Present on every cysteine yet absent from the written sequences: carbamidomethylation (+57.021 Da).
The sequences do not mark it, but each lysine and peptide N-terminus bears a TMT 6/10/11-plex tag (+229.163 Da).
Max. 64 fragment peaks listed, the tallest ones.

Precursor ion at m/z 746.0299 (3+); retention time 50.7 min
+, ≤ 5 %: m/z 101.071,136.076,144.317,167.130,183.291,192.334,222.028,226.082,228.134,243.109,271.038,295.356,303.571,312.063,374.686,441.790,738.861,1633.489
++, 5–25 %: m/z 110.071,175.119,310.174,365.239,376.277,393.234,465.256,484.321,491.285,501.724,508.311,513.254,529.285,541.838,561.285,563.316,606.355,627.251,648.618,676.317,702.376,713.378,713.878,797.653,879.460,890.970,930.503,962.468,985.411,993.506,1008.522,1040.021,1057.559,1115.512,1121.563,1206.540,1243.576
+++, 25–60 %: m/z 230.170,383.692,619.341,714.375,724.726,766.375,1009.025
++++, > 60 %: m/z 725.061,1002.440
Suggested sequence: FNQM[+15.9949]LNQIPNDYHSNR, 99%
Mods: oxidation on M4; Molecular formula: C93[13C]4H147N28[15N]O30S; Monoisotopic mass: 2235.0694 Da; Error: -0.7 ppm; Cleavages seen: 10 of 15; Residues whose order the peaks leave open: F1-N2, P9-D11, H13-N15
Peak assignments:
101.071 → imm(Q)
110.071 → imm(H)
136.076 → imm(Y)
175.119 → y1
230.170 → whole tag
491.285 → b2
501.724 → y8²⁺
513.254 → y4
619.341 → b3
627.251 → internal-PNDYH
676.317 → y5
702.376 → b4-CH4SO
766.375 → b4
879.460 → b5
985.411 → y8-NH3
993.506 → b6
1002.440 → y8
1057.559 → b7-CH4SO
1121.563 → b7
1243.576 → y10

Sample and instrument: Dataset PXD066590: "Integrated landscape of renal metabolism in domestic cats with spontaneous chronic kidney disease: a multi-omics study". Source organism: Felis catus. Experimental condition: material: kidney medulla. Digest: trypsin. Instrument = Orbitrap Fusion Lumos.